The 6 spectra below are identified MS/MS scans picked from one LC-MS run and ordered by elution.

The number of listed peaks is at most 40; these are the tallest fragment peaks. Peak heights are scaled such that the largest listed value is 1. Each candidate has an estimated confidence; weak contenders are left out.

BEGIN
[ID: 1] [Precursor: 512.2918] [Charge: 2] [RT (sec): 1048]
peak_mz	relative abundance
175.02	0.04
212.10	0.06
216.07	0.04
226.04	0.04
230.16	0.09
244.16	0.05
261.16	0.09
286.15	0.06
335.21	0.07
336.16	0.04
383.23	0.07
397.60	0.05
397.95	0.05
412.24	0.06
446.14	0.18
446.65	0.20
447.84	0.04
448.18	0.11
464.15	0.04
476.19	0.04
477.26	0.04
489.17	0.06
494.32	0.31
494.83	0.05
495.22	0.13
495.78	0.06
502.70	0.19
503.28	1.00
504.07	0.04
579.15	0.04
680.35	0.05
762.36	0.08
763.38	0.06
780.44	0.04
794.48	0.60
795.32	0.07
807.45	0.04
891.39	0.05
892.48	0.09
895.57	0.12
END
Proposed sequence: KTPADVPAPK, 0.99
Theoretical neutral mass: 1022.5760 Da; Error: -6.8 ppm; Cleavages seen: 4 of 9; Observed mass: 1022.569 Da
Explained peaks:
* 244.16 = y2
* 412.24 = y4
* 794.48 = y8
* 895.57 = y9
* 448.18 = y9 2+
* 230.16 = b2
* 780.44 = b8
* 494.32 = y5-NH3
* 680.35 = y7-NH3
* 212.10 = b2-H2O
* 762.36 = b8-H2O
* 503.28 = p-H2O 2+
* 795.32 = y8 13C

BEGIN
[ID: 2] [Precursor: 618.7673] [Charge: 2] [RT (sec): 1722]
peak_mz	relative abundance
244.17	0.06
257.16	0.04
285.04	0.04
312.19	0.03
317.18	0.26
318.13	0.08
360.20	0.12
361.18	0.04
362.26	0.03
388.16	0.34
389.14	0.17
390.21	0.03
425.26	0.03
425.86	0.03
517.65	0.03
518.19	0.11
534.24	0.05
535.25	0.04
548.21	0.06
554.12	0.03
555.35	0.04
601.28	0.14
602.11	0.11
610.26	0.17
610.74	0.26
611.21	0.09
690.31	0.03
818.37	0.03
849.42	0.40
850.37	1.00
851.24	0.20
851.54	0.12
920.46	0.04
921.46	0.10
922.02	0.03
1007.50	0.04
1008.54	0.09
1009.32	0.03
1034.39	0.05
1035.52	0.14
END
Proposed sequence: MANAPSMSEGNK, 0.90
Theoretical neutral mass: 1235.5275 Da; Error: -6.0 ppm; Cleavages seen: 4 of 11; Observed mass: 1235.520 Da
Explained peaks:
* 534.24 = y5
* 849.42 = y8
* 425.26 = y8 2+
* 920.46 = y9
* 1034.39 = y10
* 518.19 = y10 2+
* 317.18 = b3
* 388.16 = b4
* 244.17 = y2-NH3
* 554.12 = b6-H2O
* 555.35 = b6-NH3
* 360.20 = a4
* 610.74 = p-NH3 2+

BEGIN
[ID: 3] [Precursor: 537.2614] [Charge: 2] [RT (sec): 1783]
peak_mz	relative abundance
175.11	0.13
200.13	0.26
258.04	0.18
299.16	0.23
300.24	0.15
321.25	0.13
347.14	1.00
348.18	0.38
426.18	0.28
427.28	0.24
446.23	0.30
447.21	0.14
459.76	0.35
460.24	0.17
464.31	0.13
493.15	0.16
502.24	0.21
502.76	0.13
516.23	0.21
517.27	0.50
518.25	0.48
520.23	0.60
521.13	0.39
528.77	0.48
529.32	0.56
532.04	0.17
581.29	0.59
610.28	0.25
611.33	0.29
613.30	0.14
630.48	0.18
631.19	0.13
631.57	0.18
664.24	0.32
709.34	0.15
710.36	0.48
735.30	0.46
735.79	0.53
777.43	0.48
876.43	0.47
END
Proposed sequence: EQGEIAVGDR, 0.99
Theoretical neutral mass: 1072.5149 Da; Error: -6.2 ppm; Cleavages seen: 6 of 9; Observed mass: 1072.508 Da
Explained peaks:
* 175.11 = y1
* 347.14 = y3
* 446.23 = y4
* 517.27 = y5
* 630.48 = y6
* 258.04 = b2
* 613.30 = y6-NH3
* 426.18 = b4-H2O
* 610.28 = b6-H2O
* 611.33 = b6-NH3
* 709.34 = b7-H2O

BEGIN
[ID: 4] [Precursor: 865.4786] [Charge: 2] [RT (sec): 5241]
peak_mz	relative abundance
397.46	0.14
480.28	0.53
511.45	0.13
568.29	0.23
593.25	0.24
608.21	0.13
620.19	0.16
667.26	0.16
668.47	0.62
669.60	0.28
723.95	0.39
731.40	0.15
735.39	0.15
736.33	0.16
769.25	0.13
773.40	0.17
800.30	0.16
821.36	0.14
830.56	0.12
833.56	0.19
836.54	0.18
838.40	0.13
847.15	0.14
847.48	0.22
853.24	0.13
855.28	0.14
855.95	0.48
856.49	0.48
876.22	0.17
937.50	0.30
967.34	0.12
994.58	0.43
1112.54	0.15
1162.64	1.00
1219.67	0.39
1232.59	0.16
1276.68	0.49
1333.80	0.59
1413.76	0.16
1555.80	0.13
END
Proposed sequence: LAVLGGGPAGTTAAIYAAR, 0.99
Theoretical neutral mass: 1728.9523 Da; Error: -5.6 ppm; Cleavages seen: 14 of 18; Observed mass: 1728.943 Da
Explained peaks:
* 480.28 = y4
* 593.25 = y5
* 735.39 = y7
* 836.54 = y8
* 937.50 = y9
* 994.58 = y10
* 1162.64 = y12
* 1219.67 = y13
* 1276.68 = y14
* 1333.80 = y15
* 667.26 = y15 2+
* 723.95 = y16 2+
* 773.40 = y17 2+
* 511.45 = b6
* 568.29 = b7
* 736.33 = b9
* 1413.76 = b16
* 1555.80 = b18
* 856.49 = p-H2O 2+

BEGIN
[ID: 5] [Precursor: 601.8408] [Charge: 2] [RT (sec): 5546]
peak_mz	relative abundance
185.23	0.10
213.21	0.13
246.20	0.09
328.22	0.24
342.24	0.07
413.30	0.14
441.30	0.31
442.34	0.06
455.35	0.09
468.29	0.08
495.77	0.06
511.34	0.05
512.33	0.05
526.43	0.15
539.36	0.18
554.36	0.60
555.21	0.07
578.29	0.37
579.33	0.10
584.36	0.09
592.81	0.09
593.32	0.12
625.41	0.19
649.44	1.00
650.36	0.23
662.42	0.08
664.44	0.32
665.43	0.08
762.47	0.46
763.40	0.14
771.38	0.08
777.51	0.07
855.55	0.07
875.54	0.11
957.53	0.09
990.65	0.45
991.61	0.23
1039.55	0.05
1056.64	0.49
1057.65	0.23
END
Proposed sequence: LVDLIANM[+15.9949]AVK, 0.99
Theoretical neutral mass: 1201.6740 Da; Error: -5.8 ppm; Cleavages seen: 7 of 10; Observed mass: 1201.667 Da
Explained peaks:
* 246.20 = y2
* 578.29 = y5
* 649.44 = y6
* 762.47 = y7
* 875.54 = y8
* 990.65 = y9
* 495.77 = y9 2+
* 213.21 = b2
* 328.22 = b3
* 441.30 = b4
* 554.36 = b5
* 625.41 = b6
* 957.53 = b9
* 1056.64 = b10
* 1039.55 = b10-NH3
* 185.23 = a2
* 413.30 = a4
* 526.43 = a5
* 592.81 = p-H2O 2+
* 442.34 = b4 13C
* 555.21 = b5 13C
* 579.33 = y5 13C
* 650.36 = y6 13C
* 763.40 = y7 13C
* 991.61 = y9 13C
* 1057.65 = b10 13C

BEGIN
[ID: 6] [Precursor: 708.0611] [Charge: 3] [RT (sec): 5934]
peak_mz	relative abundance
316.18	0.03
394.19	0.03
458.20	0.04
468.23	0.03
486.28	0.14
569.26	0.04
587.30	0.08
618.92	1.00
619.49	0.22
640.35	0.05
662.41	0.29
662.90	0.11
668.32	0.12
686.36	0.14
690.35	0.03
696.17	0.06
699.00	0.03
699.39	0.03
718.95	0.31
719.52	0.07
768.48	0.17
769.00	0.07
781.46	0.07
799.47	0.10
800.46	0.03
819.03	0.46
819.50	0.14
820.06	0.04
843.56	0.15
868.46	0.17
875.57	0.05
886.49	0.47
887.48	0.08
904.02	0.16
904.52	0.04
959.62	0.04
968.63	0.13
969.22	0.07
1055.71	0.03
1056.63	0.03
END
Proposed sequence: GEEGLTVLSPPAKPLPFELK, 0.90
Theoretical neutral mass: 2121.1722 Da; Error: -5.0 ppm; Cleavages seen: 9 of 19; Observed mass: 2121.161 Da
Explained peaks:
* 843.56 = y7
* 618.92 = y11 2+
* 662.41 = y12 2+
* 718.95 = y13 2+
* 768.48 = y14 2+
* 819.03 = y15 2+
* 875.57 = y16 2+
* 904.02 = y17 2+
* 968.63 = y18 2+
* 316.18 = b3
* 486.28 = b5
* 587.30 = b6
* 686.36 = b7
* 799.47 = b8
* 886.49 = b9
* 640.35 = b13 2+
* 959.62 = y18-H2O 2+
* 468.23 = b5-H2O
* 569.26 = b6-H2O
* 668.32 = b7-H2O
* 781.46 = b8-H2O
* 868.46 = b9-H2O
* 800.46 = b8 13C
* 887.48 = b9 13C

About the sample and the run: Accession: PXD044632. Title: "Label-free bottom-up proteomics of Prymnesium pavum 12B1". organism=Prymnesium parvum. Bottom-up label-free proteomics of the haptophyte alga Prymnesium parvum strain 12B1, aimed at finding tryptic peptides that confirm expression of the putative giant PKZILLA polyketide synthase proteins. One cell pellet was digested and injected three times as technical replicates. Sample details: strain: 12B1; material: lyophilized cell pellet; extract: tryptic peptides (urea/SDS lysate). The peptides result from digestion with trypsin. MS/MS on Orbitrap Fusion, fragmentation by CID. Fragment masses are of low resolution, good to about 0.5 m/z.